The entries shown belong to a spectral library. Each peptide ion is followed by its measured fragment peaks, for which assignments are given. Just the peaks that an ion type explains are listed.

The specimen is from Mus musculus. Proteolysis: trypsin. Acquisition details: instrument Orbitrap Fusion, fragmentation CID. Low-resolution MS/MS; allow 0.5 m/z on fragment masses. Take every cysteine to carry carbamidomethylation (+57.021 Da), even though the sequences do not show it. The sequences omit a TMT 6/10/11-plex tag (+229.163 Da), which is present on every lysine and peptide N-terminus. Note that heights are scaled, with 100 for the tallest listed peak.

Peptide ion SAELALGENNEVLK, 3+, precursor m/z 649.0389
376.4 51 y1
489.5 81 y2
490.4 4 y2 13C
588.5 33 y3
615.0 18 b10++
622.8 15 y9++
679.4 100 b11++
701.5 27 b5
715.0 6 y11++
717.5 5 y4
729.0 96 b12++
785.4 41 b13++
814.6 29 b6
831.6 11 y5
871.5 4 b7
945.7 4 y6
1000.7 11 b8
Conf.: secure, 99%